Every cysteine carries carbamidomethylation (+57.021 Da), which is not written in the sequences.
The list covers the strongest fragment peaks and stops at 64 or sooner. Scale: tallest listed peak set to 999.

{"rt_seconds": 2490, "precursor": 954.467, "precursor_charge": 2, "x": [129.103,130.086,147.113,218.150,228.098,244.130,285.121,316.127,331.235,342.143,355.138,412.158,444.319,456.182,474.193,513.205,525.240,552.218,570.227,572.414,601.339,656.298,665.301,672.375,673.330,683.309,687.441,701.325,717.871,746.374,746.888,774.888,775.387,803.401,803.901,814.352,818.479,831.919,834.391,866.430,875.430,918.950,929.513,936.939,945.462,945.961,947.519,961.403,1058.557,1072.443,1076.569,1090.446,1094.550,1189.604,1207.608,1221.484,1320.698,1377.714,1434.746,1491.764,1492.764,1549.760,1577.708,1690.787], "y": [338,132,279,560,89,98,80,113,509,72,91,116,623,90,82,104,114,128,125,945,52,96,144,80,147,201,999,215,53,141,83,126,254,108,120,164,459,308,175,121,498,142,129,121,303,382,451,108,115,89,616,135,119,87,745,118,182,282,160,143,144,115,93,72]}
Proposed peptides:
  ASSGGGGGGLMEEMN(deam)KLLAK (confidence 99%)
Modified residues: deamidation on N15
Formula: C78H134N22O29S2
Monoisotopic mass: 1906.9128 Da
Matched intensity: 87%
Organism: Homo sapiens
Precursor neutral mass: 1906.919 Da
Ions assigned: {"y1-H2O": 129.103, "y1-NH3": 130.086, "y1": 147.113, "y2": 218.150, "b3-H2O": 228.098, "internal N(deam)K": 244.130, "b4-H2O": 285.121, "y3": 331.235, "b5-H2O": 342.143, "y4": 444.319, "b7-H2O": 456.182, "b7": 474.193, "b8-H2O": 513.205, "b9-H2O": 570.227, "y5": 572.414, "a10": 673.330, "b10-H2O": 683.309, "y6": 687.441, "b10": 701.325, "y13 2+": 717.871, "y14 2+": 746.374, "y15 2+": 774.888, "y16 2+": 803.401, "y16 2+ iso1": 803.901, "b11-H2O": 814.352, "y7": 818.479, "y17 2+": 831.919, "y18-H2O 2+": 866.430, "y18 2+": 875.430, "y19 2+": 918.950, "y8-H2O": 929.513, "parent-H2O 2+": 945.462, "parent-NH3 2+": 945.961, "y8": 947.519, "b12": 961.403, "y9-H2O": 1058.557, "b13-H2O": 1072.443, "y9": 1076.569, "b13": 1090.446, "y10-H2O": 1189.604, "y10": 1207.608, "b14": 1221.484, "y11": 1320.698, "y12": 1377.714, "y13": 1434.746, "y14": 1491.764, "y14 iso1": 1492.764, "b17": 1577.708, "b18": 1690.787}

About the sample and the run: The analysed material came from Homo sapiens. For digestion, trypsin was used. Acquired with HCD fragmentation.